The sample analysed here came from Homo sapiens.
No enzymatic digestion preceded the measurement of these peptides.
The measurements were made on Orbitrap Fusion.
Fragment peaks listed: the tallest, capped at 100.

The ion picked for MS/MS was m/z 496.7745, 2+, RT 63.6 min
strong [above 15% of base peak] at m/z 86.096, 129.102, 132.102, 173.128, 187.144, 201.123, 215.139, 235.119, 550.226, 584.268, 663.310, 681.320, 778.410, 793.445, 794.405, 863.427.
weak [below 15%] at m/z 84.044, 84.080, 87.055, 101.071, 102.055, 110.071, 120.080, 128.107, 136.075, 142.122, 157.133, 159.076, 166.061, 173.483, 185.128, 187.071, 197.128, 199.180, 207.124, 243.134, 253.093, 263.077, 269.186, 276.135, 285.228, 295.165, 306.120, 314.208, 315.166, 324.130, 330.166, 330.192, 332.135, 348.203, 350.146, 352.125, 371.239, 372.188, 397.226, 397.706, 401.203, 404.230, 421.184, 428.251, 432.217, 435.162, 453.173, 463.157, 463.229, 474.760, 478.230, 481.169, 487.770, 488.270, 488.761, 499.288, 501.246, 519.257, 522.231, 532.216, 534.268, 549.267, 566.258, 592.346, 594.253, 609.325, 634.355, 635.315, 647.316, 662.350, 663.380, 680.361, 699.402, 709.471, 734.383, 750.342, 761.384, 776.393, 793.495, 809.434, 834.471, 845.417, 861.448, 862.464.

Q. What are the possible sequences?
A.
#1 TLDAGKFQI, probable

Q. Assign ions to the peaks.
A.
immonium Q-17: 84.044
immonium K-17: 84.080
immonium L/I: 86.096
immonium Q: 101.071
immonium F: 120.080
y1: 132.102
a2: 187.144
b2-18: 197.128
b2: 215.139
y2-17: 243.134
b3: 330.166
int(DAGK): 372.188
b4: 401.203
int(KFQ): 404.230
precursor-18^2: 487.770
y5: 592.346
y6: 663.380
y7-17: 761.384
y7: 778.410
b8: 861.448

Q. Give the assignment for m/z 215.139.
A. The signal at m/z 215.139 is annotated b2: the first 2 residues (TL), charge 1+.

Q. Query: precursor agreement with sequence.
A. theoretical_mz=496.7742; error=+0.6 ppm.